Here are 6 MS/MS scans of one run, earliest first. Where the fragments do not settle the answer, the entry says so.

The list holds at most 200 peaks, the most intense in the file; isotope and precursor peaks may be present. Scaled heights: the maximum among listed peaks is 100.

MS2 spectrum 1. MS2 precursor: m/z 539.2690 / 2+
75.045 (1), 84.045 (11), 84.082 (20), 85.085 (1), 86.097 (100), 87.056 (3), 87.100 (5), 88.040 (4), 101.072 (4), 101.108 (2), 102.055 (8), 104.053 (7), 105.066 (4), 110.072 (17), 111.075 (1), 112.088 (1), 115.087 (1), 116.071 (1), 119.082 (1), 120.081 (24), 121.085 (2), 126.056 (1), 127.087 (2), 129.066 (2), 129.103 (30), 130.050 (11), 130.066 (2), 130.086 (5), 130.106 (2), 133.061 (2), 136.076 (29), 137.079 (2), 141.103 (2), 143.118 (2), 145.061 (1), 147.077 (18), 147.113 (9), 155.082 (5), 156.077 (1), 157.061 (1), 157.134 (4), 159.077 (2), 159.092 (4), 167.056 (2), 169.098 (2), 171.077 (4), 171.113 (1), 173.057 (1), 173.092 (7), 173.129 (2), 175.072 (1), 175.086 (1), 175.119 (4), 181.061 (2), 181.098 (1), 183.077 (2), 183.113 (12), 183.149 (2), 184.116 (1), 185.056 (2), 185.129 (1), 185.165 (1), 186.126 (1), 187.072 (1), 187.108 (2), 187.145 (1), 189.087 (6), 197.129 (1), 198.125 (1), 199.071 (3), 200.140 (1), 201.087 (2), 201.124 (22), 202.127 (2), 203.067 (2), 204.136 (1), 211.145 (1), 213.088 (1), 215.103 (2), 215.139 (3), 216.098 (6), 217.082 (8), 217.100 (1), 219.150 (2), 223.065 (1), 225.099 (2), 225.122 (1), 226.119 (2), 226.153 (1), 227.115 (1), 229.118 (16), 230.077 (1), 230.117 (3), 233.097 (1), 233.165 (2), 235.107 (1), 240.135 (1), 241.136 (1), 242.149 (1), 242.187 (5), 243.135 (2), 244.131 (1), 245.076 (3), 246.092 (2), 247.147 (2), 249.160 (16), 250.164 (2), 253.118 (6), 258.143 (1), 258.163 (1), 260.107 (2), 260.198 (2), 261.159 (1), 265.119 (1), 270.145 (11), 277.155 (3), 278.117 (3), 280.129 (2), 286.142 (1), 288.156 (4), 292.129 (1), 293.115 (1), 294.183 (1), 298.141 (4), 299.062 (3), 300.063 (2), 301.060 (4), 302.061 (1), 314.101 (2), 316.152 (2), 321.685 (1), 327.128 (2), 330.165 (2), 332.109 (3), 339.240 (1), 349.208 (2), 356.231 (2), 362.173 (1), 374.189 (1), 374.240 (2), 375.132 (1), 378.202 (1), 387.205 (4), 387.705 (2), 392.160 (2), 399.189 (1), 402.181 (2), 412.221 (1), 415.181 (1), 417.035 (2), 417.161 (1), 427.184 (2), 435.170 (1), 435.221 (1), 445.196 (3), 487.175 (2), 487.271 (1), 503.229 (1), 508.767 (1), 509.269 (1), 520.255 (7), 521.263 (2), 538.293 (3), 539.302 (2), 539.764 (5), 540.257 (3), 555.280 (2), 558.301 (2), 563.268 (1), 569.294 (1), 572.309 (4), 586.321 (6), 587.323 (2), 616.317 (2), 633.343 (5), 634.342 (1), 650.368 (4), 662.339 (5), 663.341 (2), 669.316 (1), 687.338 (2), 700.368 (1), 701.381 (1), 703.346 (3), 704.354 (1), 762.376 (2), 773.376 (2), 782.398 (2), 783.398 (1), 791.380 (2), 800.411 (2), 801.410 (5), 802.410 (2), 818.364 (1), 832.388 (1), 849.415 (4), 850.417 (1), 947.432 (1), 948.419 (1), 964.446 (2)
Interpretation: LDSELKNMQ
Match probability: 99%
Other candidates: nothing close
PTMs: none; Elemental formula: C44H76N12O17S; Taxon: Homo sapiens; Termini: one end was not made by the enzyme; Order not fixed by the main ion series: none
Peaks accounted for: 86.097 -> imm L/I, 201.124 -> a2, 84.082 -> imm K-NH3, 147.077 -> y1, 229.118 -> b2, 130.050 -> y1-NH3, 84.045 -> imm E-H2O, 102.055 -> imm E, 104.053 -> imm M, 520.255 -> y4, 633.343 -> y5, 87.100 -> imm L/I isotope, 288.156 -> a3, 88.040 -> imm D, 101.072 -> imm Q, 849.415 -> y7, 298.141 -> b3-H2O, 332.109 -> internal DSE, 445.196 -> b4, 278.117 -> y2, 87.056 -> imm N, 427.184 -> b4-H2O, 314.101 -> internal DSE-H2O, 129.066 -> y1-H2O, 330.165 -> internal SEL, 800.411 -> b7, 202.127 -> a2 isotope, 316.152 -> b3, 762.376 -> y6, 521.263 -> y4 isotope, 782.398 -> b7-H2O, 964.446 -> y8, 392.160 -> y3, 260.107 -> y2-H2O, 616.317 -> y5-NH3, 356.231 -> internal LKN, 101.108 -> imm K, 850.417 -> y7 isotope, 634.342 -> y5 isotope, 832.388 -> y7-NH3, 375.132 -> y3-NH3, 503.229 -> y4-NH3, 487.271 -> internal LKNM, 374.189 -> internal KNM, 85.085 -> imm K-NH3 isotope, 783.398 -> b7-H2O isotope

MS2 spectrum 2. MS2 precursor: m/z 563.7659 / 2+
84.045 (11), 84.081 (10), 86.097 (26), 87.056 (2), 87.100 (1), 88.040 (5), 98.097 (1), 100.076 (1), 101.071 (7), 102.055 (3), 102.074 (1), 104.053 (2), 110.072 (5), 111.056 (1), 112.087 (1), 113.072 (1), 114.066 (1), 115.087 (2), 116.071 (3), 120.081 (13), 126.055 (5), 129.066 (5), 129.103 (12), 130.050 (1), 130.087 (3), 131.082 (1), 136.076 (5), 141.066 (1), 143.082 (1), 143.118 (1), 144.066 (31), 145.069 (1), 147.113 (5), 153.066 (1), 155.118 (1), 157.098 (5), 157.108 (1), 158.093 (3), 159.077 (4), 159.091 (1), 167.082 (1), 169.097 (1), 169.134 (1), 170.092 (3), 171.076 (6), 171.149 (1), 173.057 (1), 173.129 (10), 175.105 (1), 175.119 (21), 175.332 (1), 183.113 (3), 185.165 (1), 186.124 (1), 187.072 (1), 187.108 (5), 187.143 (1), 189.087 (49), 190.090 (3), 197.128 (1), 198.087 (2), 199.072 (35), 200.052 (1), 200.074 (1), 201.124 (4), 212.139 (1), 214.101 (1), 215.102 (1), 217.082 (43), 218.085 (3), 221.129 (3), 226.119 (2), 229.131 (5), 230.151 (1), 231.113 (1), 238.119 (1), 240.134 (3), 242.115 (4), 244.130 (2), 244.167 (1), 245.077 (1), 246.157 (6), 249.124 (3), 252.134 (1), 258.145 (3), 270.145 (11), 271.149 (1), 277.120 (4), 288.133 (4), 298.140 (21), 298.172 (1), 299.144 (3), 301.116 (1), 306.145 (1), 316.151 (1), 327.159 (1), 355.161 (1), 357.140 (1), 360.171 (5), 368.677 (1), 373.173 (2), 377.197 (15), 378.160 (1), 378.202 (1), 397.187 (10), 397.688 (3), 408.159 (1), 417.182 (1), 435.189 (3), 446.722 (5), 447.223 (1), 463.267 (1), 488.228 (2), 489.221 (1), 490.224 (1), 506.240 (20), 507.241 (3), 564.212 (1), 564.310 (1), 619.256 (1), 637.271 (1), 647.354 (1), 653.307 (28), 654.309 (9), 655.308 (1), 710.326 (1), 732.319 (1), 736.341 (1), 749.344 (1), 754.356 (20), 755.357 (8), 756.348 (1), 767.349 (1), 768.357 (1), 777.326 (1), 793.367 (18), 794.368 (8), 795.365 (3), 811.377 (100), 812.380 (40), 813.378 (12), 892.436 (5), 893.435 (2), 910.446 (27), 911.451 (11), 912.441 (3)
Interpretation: DTVGTFEMAR
Match probability: 99%
Other candidates: nothing close
PTMs: none; Elemental formula: C47H75N13O17S; Taxon: Mus musculus; Termini: one end was not made by the enzyme; Order not fixed by the main ion series: D1-T2
Peaks accounted for: 811.377 -> y7, 189.087 -> a2, 217.082 -> b2, 812.380 -> y7 isotope, 199.072 -> b2-H2O, 653.307 -> y5, 910.446 -> y8, 175.119 -> y1, 298.140 -> b3-H2O, 754.356 -> y6, 506.240 -> y4, 793.367 -> y7-H2O, 377.197 -> y3, 120.081 -> imm F, 129.103 -> internal VG-CO, 813.378 -> y7 2nd isotope, 911.451 -> y8 isotope, 84.045 -> imm E-H2O, 397.187 -> y7-H2O++, 173.129 -> internal TV-CO, 654.309 -> y5 isotope, 794.368 -> y7-H2O isotope, 755.357 -> y6 isotope, 246.157 -> y2, 892.436 -> y8-H2O, 157.098 -> internal VG, 446.722 -> y8-H2O++, 88.040 -> a1, 229.131 -> y2-NH3, 360.171 -> y3-NH3, 277.120 -> internal FE, 288.133 -> internal GTF-H2O, 159.077 -> internal GT, 201.124 -> internal TV, 102.055 -> imm E, 218.085 -> b2 isotope, 158.093 -> y1-NH3, 397.688 -> y7-H2O++ isotope, 190.090 -> a2 isotope, 435.189 -> internal GTFE, 507.241 -> y4 isotope, 240.134 -> internal TVG-H2O, 795.365 -> y7-H2O 2nd isotope, 249.124 -> internal TF, 258.145 -> internal TVG, 221.129 -> internal TF-CO, 183.113 -> internal TV-H2O, 299.144 -> b3-H2O isotope, 373.173 -> b4, 488.228 -> y4-H2O, 104.053 -> imm M, 893.435 -> y8-H2O isotope, 447.223 -> y8-H2O++ isotope, 368.677 -> y6-H2O++, 141.066 -> internal GT-H2O, 655.308 -> y5 2nd isotope, 112.087 -> imm R-NH3, 378.202 -> y3 isotope, 732.319 -> b7-H2O, 200.074 -> b2-H2O isotope, 131.082 -> internal GT-CO, 408.159 -> internal FEM, 316.151 -> b3, 327.159 -> y5++, 157.108 -> y1-H2O, 736.341 -> y6-H2O, 355.161 -> b4-H2O, 231.113 -> internal TF-H2O, 306.145 -> internal GTF

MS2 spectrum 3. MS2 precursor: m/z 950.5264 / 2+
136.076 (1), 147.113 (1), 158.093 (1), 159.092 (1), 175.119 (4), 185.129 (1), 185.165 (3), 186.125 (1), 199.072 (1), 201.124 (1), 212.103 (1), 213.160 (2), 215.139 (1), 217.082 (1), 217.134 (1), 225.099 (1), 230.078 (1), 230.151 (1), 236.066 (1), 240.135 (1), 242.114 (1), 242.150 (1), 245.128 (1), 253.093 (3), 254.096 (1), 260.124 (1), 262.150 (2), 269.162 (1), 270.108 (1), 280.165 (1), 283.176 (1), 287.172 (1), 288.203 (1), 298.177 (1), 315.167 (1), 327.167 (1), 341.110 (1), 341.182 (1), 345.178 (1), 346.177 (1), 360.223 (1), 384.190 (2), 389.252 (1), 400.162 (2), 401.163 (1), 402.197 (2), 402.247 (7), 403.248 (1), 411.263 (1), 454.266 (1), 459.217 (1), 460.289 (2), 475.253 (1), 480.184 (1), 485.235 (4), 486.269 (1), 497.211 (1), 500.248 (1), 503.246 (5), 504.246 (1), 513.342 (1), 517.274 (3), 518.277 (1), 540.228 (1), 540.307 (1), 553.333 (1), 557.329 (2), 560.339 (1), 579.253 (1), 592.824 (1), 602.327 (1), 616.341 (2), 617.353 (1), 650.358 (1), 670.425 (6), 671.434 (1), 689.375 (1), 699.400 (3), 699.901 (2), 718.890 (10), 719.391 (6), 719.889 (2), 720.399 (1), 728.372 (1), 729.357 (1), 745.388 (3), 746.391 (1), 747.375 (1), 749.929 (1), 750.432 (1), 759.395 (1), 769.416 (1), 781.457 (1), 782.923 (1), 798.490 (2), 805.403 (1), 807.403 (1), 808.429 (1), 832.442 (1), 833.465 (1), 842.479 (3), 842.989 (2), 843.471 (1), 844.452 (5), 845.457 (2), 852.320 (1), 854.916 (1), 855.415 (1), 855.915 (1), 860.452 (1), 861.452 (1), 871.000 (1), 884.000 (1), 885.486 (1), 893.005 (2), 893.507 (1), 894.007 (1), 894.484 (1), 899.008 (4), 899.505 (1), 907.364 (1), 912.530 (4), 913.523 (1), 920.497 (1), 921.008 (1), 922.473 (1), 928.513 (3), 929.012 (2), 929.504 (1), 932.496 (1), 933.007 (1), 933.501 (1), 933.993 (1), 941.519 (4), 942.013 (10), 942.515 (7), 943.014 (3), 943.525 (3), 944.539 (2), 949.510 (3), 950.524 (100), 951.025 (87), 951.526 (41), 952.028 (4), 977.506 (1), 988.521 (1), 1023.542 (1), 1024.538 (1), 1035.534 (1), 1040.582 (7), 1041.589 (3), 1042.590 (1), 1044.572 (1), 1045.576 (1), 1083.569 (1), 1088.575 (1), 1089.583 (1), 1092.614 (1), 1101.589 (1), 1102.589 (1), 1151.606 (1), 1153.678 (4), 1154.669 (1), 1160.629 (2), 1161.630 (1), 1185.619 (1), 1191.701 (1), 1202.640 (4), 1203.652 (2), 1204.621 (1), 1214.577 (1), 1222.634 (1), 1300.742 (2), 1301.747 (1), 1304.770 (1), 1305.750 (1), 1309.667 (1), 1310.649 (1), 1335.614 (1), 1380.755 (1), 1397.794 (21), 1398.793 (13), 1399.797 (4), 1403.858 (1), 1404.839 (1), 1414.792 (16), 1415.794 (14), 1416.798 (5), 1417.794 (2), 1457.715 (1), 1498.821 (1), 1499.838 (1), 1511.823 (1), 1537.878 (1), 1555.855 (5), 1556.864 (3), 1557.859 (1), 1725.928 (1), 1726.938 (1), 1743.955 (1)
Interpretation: DTKGTPFIQNQPIATLR
Match probability: 99%
Other candidates: nothing close
PTMs: none; Elemental formula: C84H138N24O26; Taxon: Mus musculus; Termini: one end was not made by the enzyme; Order not fixed by the main ion series: P12-I13
Peaks accounted for: 950.524 -> prec++, 951.025 -> prec++ isotope, 951.526 -> prec++ 2nd isotope, 1397.794 -> y12, 1398.793 -> y12 isotope, 942.013 -> prec-NH3++, 942.515 -> prec-NH3++ isotope, 1040.582 -> y9, 670.425 -> y6, 503.246 -> b5, 1555.855 -> y14, 952.028 -> prec++ 3rd isotope, 1399.797 -> y12 2nd isotope, 175.119 -> y1, 941.519 -> prec-H2O++, 1153.678 -> y10, 912.530 -> y8, 485.235 -> b5-H2O, 1041.589 -> y9 isotope, 943.014 -> prec-NH3++ 2nd isotope, 1556.864 -> y14 isotope, 842.479 -> y15++, 699.400 -> y12++, 699.901 -> y12++ isotope, 402.197 -> b4, 1300.742 -> y11, 893.005 -> y16++, 798.490 -> y7, 384.190 -> b4-H2O, 460.289 -> y4, 475.253 -> a5, 389.252 -> y3, 671.434 -> y6 isotope, 245.128 -> internal PF, 988.521 -> b9, 1557.859 -> y14 2nd isotope, 893.507 -> y16++ isotope, 287.172 -> internal TKG, 327.167 -> b3-H2O, 1309.667 -> b12-H2O, 199.072 -> b2-H2O, 894.007 -> y16++ 2nd isotope, 860.452 -> b8, 288.203 -> y2, 269.162 -> internal TKG-H2O, 230.151 -> internal TK, 486.269 -> internal PFIQ, 504.246 -> b5 isotope, 217.082 -> b2, 729.357 -> b7-H2O, 242.150 -> internal IQ, 186.125 -> internal KG, 861.452 -> b8 isotope, 750.432 -> y13++ isotope, 781.457 -> y7-NH3, 217.134 -> internal PF-CO, 1380.755 -> y12-NH3, 1301.747 -> y11 isotope, 749.929 -> y13++, 1042.590 -> y9 2nd isotope, 158.093 -> y1-NH3, 1310.649 -> b12-NH3, 1726.938 -> b16 isotope, 747.375 -> b7, 884.000 -> y16-H2O++, 185.129 -> internal IA, 346.177 -> internal TPF, 728.372 -> internal PFIQNQ, 345.178 -> b3, 1725.928 -> b16, 215.139 -> internal TL

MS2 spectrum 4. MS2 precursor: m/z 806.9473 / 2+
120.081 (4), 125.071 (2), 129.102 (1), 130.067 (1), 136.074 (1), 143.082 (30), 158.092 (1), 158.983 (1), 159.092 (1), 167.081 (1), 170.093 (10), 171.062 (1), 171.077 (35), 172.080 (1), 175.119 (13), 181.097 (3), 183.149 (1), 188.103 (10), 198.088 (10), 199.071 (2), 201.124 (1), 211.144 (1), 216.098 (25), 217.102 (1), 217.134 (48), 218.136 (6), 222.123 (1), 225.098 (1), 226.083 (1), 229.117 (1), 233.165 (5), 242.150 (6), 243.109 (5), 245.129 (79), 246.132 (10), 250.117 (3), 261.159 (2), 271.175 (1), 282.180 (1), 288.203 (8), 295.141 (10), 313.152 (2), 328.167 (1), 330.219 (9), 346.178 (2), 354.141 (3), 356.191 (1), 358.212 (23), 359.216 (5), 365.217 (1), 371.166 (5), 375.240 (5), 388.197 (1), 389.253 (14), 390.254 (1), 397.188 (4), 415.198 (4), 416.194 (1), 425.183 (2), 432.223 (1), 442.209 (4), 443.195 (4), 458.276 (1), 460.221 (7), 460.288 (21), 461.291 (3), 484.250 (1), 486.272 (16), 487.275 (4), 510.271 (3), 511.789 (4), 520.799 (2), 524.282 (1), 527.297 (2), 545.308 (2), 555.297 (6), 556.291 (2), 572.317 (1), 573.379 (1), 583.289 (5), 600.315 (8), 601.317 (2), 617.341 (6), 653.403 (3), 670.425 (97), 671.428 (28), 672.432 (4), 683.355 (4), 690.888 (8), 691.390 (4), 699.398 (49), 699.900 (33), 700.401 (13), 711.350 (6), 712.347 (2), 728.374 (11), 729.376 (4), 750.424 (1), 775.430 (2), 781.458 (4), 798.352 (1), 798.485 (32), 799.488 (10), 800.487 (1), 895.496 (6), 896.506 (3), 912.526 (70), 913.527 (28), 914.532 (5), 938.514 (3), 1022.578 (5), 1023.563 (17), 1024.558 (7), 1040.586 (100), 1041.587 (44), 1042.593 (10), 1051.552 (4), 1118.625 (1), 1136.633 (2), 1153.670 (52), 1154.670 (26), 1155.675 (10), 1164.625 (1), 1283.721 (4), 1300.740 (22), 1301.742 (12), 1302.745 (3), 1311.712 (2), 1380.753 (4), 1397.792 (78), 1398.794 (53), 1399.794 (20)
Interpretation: [Carbamidomethyl]-GTPFIQNQPIATLR
Match probability: 55%
Other candidates: nothing close
Peaks accounted for: 1040.586 -> y9, 670.425 -> y6, 245.129 -> internal PF, 1397.792 -> y12, 912.526 -> y8, 1398.794 -> y12 isotope, 1153.670 -> y10, 699.398 -> y12++, 217.134 -> internal PF-CO, 1041.587 -> y9 isotope, 699.900 -> y12++ isotope, 798.485 -> y7, 913.527 -> y8 isotope, 671.428 -> y6 isotope, 1154.670 -> y10 isotope, 216.098 -> b2, 358.212 -> internal PFI, 1300.740 -> y11, 460.288 -> y4, 1399.794 -> y12 2nd isotope, 1023.563 -> y9-NH3, 486.272 -> internal PFIQ, 389.253 -> y3, 175.119 -> y1, 700.401 -> y12++ 2nd isotope, 1301.742 -> y11 isotope, 728.374 -> internal PFIQNQ, 198.088 -> b2-H2O, 1042.593 -> y9 2nd isotope, 1155.675 -> y10 2nd isotope, 188.103 -> a2, 246.132 -> internal PF isotope, 799.488 -> y7 isotope, 295.141 -> b3-H2O, 288.203 -> y2, 600.315 -> internal PFIQN, 690.888 -> y12-NH3++, 1024.558 -> y9-NH3 isotope, 460.221 -> b4, 895.496 -> y8-NH3, 218.136 -> internal PF-CO isotope, 555.297 -> b5-H2O, 242.150 -> internal IQ, 233.165 -> internal FI-CO, 914.532 -> y8 2nd isotope, 243.109 -> internal QN, 371.166 -> internal QNQ, 1022.578 -> y9-H2O, 359.216 -> internal PFI isotope, 781.458 -> y7-NH3, 691.390 -> y12-NH3++ isotope, 120.081 -> imm F, 442.209 -> b4-H2O, 672.432 -> y6 2nd isotope, 683.355 -> b6-H2O, 511.789 -> y9-H2O++, 487.275 -> internal PFIQ isotope, 1283.721 -> y11-NH3, 1380.753 -> y12-NH3, 729.376 -> internal PFIQNQ isotope, 461.291 -> y4 isotope, 1302.745 -> y11 2nd isotope, 896.506 -> y8-NH3 isotope, 653.403 -> y6-NH3, 346.178 -> internal TPF, 520.799 -> y9++, 313.152 -> b3, 601.317 -> internal PFIQN isotope, 261.159 -> internal FI, 432.223 -> a4, 484.250 -> internal IQNQ, 211.144 -> internal PI, 800.487 -> y7 2nd isotope, 356.191 -> internal IQN, 217.102 -> b2 isotope, 183.149 -> internal PI-CO, 271.175 -> y2-NH3, 328.167 -> internal TPF-H2O, 390.254 -> y3 isotope, 282.180 -> internal PIA, 158.092 -> y1-NH3

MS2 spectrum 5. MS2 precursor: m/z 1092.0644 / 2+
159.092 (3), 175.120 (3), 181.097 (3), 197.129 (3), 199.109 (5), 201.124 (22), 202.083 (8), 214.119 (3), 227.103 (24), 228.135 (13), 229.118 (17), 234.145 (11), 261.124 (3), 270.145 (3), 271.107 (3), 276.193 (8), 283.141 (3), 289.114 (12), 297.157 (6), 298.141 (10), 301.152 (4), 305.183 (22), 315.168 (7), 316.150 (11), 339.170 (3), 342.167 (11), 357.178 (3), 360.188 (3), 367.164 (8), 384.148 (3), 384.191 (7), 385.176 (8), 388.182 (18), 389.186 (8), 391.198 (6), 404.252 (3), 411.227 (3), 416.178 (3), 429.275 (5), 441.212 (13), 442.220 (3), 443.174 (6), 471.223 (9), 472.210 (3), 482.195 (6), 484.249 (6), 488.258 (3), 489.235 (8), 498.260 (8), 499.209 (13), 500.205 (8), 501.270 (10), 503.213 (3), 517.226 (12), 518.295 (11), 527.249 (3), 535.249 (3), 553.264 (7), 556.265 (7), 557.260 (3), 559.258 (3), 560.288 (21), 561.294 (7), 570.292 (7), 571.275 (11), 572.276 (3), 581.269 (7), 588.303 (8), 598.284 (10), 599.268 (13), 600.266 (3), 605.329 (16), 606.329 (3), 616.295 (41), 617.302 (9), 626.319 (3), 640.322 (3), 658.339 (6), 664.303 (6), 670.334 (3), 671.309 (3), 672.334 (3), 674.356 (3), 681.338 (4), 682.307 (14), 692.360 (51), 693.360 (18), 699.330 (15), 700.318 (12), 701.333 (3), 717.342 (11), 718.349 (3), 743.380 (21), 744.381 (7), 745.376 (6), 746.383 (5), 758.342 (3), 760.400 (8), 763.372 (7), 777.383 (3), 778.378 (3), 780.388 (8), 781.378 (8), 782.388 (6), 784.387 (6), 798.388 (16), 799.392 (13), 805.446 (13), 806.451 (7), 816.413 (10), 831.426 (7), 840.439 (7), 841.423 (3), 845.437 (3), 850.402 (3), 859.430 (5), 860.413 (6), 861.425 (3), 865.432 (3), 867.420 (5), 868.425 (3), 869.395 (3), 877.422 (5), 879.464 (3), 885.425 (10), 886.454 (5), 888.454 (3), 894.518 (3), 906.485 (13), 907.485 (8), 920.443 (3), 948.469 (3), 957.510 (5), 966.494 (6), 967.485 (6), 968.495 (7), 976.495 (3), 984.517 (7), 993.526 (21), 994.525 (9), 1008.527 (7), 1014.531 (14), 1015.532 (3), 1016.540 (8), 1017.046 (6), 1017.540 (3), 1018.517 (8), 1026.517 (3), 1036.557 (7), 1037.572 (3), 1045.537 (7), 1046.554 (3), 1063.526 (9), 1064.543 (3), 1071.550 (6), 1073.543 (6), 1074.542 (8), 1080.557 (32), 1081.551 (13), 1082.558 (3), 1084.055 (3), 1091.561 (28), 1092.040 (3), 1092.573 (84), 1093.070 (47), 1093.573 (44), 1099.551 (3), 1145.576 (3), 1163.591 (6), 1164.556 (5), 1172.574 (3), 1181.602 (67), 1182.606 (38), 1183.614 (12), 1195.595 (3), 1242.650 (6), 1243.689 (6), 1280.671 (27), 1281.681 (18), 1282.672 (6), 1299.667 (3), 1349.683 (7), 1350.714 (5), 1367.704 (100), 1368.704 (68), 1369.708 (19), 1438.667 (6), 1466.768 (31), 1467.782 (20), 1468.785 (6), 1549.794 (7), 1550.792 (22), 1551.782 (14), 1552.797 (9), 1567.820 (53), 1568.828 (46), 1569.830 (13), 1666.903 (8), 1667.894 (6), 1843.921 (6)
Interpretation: DLSSNVTVSVTSSTISSNVASK
Match probability: 99%
Other candidates: nothing close
PTMs: none; Elemental formula: C89H155N25O38; Taxon: Homo sapiens; Termini: one end was not made by the enzyme; Order not fixed by the main ion series: D1-L2, S4-N5, S21-K22
Peaks accounted for: 1367.704 -> y14, 1368.704 -> y14 isotope, 1181.602 -> y12, 1567.820 -> y16, 692.360 -> y7, 1568.828 -> y16 isotope, 616.295 -> b6, 1182.606 -> y12 isotope, 1080.557 -> y11, 1466.768 -> y15, 1280.671 -> y13, 1550.792 -> y16-NH3, 201.124 -> a2, 305.183 -> y3, 993.526 -> y10, 1467.782 -> y15 isotope, 1369.708 -> y14 2nd isotope, 1281.681 -> y13 isotope, 388.182 -> internal SSNV, 693.360 -> y7 isotope, 229.118 -> b2, 605.329 -> y6, 699.330 -> b7-H2O, 1551.782 -> y16-NH3 isotope, 1569.830 -> y16 2nd isotope, 599.268 -> b6-NH3, 805.446 -> y8, 906.485 -> y9, 517.226 -> b5, 289.114 -> internal SSN, 1183.614 -> y12 2nd isotope, 700.318 -> b7-NH3, 717.342 -> b7, 234.145 -> y2, 518.295 -> y5, 316.150 -> b3, 298.141 -> b3-H2O, 598.284 -> b6-H2O, 816.413 -> b8, 501.270 -> y5-NH3, 885.425 -> b9-H2O, 617.302 -> b6 isotope, 1063.526 -> y11-NH3, 1552.797 -> y16-NH3 2nd isotope, 994.525 -> y10 isotope, 500.205 -> b5-NH3, 907.485 -> y9 isotope, 489.235 -> a5, 1666.903 -> y17, 588.303 -> y6-NH3, 385.176 -> b4-H2O, 389.186 -> internal SSNV isotope, 202.083 -> internal SN, 806.451 -> y8 isotope, 315.168 -> internal NVT, 1349.683 -> y14-H2O, 1163.591 -> y12-H2O, 1468.785 -> y15 2nd isotope, 1667.894 -> y17 isotope, 297.157 -> internal NVT-H2O, 301.152 -> internal SNV, 214.119 -> internal NV, 404.252 -> y4, 1172.574 -> b12-H2O, 271.107 -> internal SSN-H2O, 718.349 -> b7 isotope, 606.329 -> y6 isotope, 600.266 -> b6-NH3 isotope, 283.141 -> internal SNV-H2O, 976.495 -> y10-NH3

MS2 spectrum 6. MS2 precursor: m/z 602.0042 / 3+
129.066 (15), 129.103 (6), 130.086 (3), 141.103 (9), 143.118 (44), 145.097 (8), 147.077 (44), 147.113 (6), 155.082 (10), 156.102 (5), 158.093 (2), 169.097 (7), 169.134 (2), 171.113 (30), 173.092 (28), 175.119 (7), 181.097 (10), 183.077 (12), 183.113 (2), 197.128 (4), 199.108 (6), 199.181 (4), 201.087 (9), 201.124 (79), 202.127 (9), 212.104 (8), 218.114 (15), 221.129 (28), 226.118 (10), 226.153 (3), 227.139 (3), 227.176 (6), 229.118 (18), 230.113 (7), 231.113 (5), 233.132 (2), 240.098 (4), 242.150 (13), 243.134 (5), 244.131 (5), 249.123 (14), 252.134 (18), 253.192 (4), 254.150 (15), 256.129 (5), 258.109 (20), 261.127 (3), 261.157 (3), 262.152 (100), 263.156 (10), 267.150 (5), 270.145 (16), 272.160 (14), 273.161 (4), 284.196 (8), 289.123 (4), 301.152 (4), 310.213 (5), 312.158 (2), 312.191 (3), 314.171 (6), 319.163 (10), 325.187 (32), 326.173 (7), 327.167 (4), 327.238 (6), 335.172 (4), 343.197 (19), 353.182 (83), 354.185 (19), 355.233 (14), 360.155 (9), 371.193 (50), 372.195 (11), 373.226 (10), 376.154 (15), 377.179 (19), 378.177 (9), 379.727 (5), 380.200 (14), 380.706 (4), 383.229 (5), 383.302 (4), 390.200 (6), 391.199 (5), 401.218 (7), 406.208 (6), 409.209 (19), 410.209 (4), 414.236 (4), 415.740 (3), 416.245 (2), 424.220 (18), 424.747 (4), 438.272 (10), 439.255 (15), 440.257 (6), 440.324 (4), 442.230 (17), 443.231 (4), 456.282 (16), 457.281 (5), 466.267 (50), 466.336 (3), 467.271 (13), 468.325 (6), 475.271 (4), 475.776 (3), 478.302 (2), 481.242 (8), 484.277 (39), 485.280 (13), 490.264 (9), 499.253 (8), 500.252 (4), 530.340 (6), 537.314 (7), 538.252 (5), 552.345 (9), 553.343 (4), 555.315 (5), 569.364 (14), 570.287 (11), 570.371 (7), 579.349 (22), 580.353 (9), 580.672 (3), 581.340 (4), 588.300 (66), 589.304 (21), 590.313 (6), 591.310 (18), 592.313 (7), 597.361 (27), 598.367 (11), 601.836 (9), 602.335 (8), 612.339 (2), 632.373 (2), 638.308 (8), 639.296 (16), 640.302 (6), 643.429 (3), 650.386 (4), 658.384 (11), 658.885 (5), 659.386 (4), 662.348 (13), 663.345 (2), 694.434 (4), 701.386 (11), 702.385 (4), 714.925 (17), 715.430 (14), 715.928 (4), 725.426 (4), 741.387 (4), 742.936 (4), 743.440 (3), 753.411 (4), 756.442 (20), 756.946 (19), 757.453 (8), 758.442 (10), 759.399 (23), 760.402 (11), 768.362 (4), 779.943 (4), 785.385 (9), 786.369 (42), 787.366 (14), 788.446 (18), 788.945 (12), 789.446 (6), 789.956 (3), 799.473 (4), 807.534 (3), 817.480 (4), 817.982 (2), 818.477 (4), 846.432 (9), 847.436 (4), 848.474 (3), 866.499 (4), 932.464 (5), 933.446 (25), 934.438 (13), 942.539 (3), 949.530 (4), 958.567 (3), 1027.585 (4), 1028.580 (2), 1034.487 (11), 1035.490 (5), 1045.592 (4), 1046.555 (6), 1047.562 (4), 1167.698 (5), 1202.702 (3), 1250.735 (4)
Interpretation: not identified

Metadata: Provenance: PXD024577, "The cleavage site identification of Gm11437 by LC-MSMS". This sample is of Mus musculus origin. Sf9 culture medium purified by SP Sepharose and Superdex 200 chromatography, SDS-PAGE with Coomassie stain, in-gel digestion (trypsin, Asp-N+trypsin or trypsin+chymotrypsin), LC-MS/MS on Q Exactive. The sample: strain: Sf9 cells; material: purified protein from culture medium (gel band); genotype: expression of mouse Gm11437-FLAG-His; extract: in-gel digestion. The digest was prepared with trypsin. The peptides were measured on Q Exactive.